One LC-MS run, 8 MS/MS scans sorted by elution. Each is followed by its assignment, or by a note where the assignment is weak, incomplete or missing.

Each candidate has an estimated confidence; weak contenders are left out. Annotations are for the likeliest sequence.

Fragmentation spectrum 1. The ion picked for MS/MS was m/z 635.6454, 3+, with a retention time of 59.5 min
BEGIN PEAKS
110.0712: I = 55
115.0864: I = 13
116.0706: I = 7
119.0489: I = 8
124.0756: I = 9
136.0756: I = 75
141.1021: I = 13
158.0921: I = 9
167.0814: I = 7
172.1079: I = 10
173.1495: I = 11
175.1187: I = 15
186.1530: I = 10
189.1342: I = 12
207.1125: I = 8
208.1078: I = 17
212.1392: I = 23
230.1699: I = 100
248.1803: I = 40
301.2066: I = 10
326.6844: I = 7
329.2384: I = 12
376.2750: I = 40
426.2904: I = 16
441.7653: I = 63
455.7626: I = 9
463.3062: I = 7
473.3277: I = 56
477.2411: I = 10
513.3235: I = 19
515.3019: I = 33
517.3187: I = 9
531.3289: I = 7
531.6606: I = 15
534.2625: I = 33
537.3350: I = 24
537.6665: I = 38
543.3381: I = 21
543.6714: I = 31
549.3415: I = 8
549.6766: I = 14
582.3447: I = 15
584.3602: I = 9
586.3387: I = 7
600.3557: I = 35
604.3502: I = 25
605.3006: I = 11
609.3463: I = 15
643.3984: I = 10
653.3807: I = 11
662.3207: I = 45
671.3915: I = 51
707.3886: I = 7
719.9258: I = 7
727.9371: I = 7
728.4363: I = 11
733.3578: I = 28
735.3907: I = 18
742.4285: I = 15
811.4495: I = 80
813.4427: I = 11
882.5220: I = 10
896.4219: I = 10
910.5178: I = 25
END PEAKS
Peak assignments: 230.17: cleaved tag; 473.33: y2; 376.28: y1; 604.35: b4; 735.39: b5; 329.24: b1; 517.32: b3; 584.36: y3-NH3; 586.34: b4-H2O
Candidates, best first:
#1 (+229.16)-VTSSMSS(+79.97)PSMQPK(+229.16) (prob. 0.55)
#2 (+229.16)-VTSSMSSPS(+79.97)MQPK(+229.16) (prob. 0.20)
#3 (+229.16)-VTSSMS(+79.97)SPSMQPK(+229.16) (prob. 0.15)
The peaks do not settle the modification site.

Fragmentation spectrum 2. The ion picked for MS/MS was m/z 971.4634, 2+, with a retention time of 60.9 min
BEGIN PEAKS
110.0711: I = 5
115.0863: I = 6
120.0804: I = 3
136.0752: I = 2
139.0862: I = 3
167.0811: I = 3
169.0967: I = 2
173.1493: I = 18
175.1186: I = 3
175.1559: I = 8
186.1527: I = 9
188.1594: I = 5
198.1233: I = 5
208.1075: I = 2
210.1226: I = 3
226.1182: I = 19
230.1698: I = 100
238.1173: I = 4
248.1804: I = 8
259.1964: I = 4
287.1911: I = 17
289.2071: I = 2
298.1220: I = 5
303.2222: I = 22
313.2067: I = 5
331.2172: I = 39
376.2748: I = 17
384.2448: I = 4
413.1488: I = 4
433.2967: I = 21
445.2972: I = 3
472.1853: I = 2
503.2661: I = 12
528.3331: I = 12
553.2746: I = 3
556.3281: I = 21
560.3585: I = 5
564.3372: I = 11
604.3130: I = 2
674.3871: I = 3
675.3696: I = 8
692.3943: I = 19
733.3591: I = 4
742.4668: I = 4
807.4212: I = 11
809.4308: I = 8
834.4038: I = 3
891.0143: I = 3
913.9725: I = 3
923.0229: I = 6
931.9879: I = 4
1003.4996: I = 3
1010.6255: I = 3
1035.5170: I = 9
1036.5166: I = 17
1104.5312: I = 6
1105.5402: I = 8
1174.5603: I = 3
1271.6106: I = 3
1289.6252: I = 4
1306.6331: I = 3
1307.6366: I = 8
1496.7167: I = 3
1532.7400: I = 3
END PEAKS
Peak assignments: 230.17: cleaved tag; 331.22: b1; 303.22: a1; 556.33: b3; 433.30: y2; 692.39: y4; 376.27: y1; 528.33: a3; 564.34: y3; 807.42: y5; 1035.52: y7; 809.43: b6-H3PO4; 1105.54: y8-H3PO4 M+1; 675.37: y4-NH3; 1104.53: y8-H3PO4; 674.39: y4-H2O; 472.19: PMDQ internal
Candidates, best first:
#1 (+229.16)-TPQPSS(+79.97)PMDQMGK(+229.16) (prob. 0.90)
#2 (+229.16)-TPQPS(+79.97)SPMDQMGK(+229.16) (prob. 0.05)
The peaks do not settle the modification site.
Elemental formula: C73[13C]8H135N18[15N]2O28PS2

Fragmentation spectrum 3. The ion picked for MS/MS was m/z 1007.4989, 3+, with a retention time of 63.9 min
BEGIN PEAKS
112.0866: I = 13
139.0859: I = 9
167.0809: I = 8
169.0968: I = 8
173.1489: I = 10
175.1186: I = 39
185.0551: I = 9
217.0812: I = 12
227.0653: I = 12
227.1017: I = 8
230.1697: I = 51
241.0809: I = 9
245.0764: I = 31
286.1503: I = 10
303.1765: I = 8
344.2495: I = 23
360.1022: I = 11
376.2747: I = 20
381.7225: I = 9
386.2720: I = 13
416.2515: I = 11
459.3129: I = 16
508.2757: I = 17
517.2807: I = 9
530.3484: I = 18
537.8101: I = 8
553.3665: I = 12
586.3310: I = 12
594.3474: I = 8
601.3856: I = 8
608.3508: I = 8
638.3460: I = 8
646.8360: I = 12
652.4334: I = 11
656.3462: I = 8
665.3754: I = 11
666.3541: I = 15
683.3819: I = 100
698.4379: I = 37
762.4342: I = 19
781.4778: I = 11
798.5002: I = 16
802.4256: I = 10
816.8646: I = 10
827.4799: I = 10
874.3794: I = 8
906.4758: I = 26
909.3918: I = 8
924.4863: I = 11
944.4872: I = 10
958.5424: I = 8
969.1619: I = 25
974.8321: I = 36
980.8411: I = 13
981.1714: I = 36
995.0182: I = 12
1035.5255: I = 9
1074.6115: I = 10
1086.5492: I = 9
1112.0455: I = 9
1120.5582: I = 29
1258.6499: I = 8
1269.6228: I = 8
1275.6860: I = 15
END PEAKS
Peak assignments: 683.38: y6; 230.17: cleaved tag; 175.12: y1; 974.83: precursor-H3PO4³⁺; 1120.56: b18-H3PO4²⁺; 906.48: y9-H3PO4; 798.50: b5; 1275.69: b9; 666.35: y6-NH3; 112.09: R-NH3 immonium; 386.27: b1; 217.08: ES internal; 586.33: y5; 646.84: y12-H3PO4²⁺; 553.37: b3-NH3; 665.38: y6-H2O; 781.48: b5-NH3; 652.43: b4-NH3; 944.49: b14²⁺; 286.15: y2-NH3; 1074.61: b7; 1035.53: y10-H3PO4; 638.35: b9²⁺; 303.18: y2; 1258.65: b9-NH3; 227.10: PE internal; 537.81: b7²⁺
Candidates, best first:
#1 (+229.16)-RALVEFESNPEETREPGS(+79.97)PPSVQR (prob. 0.90)
Elemental formula: C123[13C]4H204N36[15N]O46P

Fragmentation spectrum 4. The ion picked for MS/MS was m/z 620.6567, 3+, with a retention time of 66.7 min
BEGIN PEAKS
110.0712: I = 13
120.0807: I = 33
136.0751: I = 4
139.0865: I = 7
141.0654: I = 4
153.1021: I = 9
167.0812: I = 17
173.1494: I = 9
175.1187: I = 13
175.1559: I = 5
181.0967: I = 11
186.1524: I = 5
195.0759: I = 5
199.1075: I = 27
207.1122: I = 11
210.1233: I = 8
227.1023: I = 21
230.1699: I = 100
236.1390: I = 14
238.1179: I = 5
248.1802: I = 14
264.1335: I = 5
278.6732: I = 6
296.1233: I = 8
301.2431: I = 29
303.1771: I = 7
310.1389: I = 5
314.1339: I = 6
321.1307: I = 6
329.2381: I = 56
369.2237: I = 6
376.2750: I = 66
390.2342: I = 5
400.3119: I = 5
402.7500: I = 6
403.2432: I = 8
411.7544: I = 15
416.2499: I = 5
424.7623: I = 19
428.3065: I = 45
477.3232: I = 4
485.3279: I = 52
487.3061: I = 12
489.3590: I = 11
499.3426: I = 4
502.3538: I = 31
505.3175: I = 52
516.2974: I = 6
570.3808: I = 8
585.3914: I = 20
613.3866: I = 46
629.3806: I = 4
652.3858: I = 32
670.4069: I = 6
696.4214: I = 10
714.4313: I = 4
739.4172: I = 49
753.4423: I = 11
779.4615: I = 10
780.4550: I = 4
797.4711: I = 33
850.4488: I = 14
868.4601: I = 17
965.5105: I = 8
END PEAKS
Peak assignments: 230.17: cleaved tag; 376.28: y1; 329.24: b1; 485.33: b3; 505.32: y2; 739.42: y4; 613.39: b4; 428.31: b2; 120.08: F immonium; 797.47: b6-H3PO4; 652.39: y3; 301.24: a1; 199.11: PE-CO internal; 227.10: PE internal; 585.39: a4; 868.46: y5; 850.45: y5-H2O; 487.31: y2-H2O; 696.42: b5-H2O; 965.51: y6; 296.12: PES-H2O internal; 314.13: PES internal; 400.31: a2; 714.43: b5
Candidates, best first:
#1 (+229.16)-VVGQTT(+79.97)PESFEK(+229.16) (prob. 0.95)
Elemental formula: C74[13C]8H133N16[15N]2O28P

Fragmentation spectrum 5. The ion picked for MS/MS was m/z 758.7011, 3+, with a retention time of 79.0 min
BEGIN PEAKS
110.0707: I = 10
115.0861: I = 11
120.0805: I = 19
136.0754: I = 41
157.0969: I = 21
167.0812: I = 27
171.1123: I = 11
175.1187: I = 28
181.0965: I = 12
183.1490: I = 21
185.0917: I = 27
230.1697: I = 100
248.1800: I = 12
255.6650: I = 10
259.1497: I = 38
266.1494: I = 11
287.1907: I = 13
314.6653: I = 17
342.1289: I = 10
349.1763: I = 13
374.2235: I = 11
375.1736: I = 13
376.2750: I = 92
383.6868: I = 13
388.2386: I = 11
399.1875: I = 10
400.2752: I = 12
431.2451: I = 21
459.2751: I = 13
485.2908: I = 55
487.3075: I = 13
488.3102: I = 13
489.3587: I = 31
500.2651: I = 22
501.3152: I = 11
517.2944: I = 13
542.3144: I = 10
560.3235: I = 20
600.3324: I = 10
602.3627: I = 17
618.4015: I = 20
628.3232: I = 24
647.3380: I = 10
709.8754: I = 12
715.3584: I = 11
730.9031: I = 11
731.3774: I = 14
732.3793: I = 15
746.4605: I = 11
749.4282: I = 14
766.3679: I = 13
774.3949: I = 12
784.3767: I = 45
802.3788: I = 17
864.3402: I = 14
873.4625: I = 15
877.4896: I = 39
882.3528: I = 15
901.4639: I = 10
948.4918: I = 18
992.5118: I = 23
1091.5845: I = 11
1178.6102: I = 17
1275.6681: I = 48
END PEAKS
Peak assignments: 230.17: cleaved tag; 1275.67: y12; 877.49: y8; 175.12: y1; 628.32: b5-H3PO4; 992.51: y9; 500.27: b4-H3PO4; 431.25: b3; 120.08: F immonium; 602.36: y6; 802.38: b7-H3PO4; 1178.61: y11; 882.35: b7-H2O; 749.43: y7; 287.19: b1; 1091.58: y10; 501.32: y5; 715.36: b6-H3PO4; 374.22: b2; 399.19: PSVD internal; 901.46: b8-H3PO4
Candidates, best first:
#1 (+229.16)-GSGS(+79.97)QSSVPSVDQFTGVGIR (prob. 0.95)
Elemental formula: C90[13C]4H154N26[15N]O36P

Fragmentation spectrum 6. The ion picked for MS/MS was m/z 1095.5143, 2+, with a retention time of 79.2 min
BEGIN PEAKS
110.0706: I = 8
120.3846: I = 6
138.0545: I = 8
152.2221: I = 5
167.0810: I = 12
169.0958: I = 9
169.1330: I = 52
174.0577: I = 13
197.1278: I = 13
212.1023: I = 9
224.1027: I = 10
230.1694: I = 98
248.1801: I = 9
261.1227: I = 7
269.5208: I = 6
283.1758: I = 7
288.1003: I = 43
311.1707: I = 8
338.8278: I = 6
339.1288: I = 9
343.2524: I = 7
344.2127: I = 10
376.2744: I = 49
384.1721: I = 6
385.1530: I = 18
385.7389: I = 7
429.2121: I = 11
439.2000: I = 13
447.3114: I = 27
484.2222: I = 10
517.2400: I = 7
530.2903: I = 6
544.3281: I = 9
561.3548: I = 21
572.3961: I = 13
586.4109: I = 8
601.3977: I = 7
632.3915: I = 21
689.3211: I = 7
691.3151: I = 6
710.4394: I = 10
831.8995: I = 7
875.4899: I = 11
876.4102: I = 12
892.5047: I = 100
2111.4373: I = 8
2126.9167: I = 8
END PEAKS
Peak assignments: 892.50: y6; 230.17: cleaved tag; 169.13: PV-CO internal; 376.27: y1; 288.10: b2; 447.31: y2; 561.35: y3; 632.39: y4; 385.15: b3; 197.13: PV internal; 174.06: b1; 484.22: b4; 544.33: y3-NH3; 212.10: NP internal; 311.17: NPV internal; 517.24: PYANA internal; 261.12: PY internal
Candidates, best first:
#1 (+42.01)-MNPVYS(+79.97)PGSSGVPYANAK(+229.16) (prob. 0.55)
#2 (+42.01)-MNPVYSPGSS(+79.97)GVPYANAK(+229.16) (prob. 0.20)
#3 (+42.01)-MNPVYSPGS(+79.97)SGVPYANAK(+229.16) (prob. 0.15)
The peaks do not settle the modification site.

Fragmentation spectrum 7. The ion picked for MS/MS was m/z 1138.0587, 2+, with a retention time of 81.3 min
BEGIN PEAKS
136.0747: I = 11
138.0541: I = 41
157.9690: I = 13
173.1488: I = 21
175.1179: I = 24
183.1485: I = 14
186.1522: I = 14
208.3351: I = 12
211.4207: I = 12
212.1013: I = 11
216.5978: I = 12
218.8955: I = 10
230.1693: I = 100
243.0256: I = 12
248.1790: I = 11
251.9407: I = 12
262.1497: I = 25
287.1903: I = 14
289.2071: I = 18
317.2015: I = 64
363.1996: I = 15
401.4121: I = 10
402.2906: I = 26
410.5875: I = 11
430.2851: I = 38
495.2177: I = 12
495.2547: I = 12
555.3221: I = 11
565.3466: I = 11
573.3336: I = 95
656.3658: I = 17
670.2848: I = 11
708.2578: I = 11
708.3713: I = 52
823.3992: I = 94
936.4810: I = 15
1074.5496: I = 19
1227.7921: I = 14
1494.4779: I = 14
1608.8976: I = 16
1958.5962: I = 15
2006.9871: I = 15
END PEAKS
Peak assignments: 230.17: cleaved tag; 573.33: y5; 823.40: b5; 317.20: b1; 708.37: b4; 430.29: b2; 402.29: a2; 262.15: y2; 175.12: y1; 289.21: a1; 656.37: y6-H3PO4; 936.48: b6; 363.20: y3; 555.32: y5-H2O; 565.35: a3; 136.07: Y immonium
Candidates, best first:
#1 (+229.16)-SIYDDISSPGLGST(+79.97)PLTSR (prob. 0.65)
#2 (+229.16)-SIYDDISS(+79.97)PGLGSTPLTSR (prob. 0.20)
#3 (+229.16)-SIYDDIS(+79.97)SPGLGSTPLTSR (prob. 0.10)
The peaks do not settle the modification site.

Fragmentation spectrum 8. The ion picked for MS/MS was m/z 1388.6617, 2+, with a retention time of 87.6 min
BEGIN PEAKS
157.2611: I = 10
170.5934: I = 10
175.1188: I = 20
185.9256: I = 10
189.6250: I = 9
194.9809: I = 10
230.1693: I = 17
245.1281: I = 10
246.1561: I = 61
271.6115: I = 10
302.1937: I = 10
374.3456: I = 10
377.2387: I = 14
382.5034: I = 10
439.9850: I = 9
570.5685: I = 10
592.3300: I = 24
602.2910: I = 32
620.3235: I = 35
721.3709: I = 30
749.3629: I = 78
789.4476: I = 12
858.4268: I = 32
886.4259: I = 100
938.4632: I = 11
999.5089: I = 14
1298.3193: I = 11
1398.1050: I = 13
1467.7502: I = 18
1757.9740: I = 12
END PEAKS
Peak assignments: 886.43: b5; 749.36: b4; 246.16: y2; 620.32: b3; 602.29: y6; 858.43: a5; 721.37: a4; 592.33: a3; 175.12: y1; 1467.75: y15-H3PO4; 230.17: cleaved tag; 999.51: b6; 377.24: b1; 938.46: y10-H3PO4; 245.13: PF internal
Candidates, best first:
#1 (+229.16)-FNEEHIPDSPFVVPVAS(+79.97)PSGDAR (prob. 0.85)
Elemental formula: C118[13C]4H184N30[15N]O41P

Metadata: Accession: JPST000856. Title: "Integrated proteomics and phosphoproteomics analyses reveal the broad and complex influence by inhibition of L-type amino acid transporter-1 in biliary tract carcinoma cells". The origin of the sample is Homo sapiens. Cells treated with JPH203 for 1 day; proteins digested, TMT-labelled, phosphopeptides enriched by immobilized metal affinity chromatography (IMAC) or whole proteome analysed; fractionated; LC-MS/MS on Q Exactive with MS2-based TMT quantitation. Sample details: strain: HuCCT1; material: biliary tract cancer cells; extract: IMAC phosphopeptide enrichment. Enzyme used for proteolysis: trypsin. MS used: Q Exactive.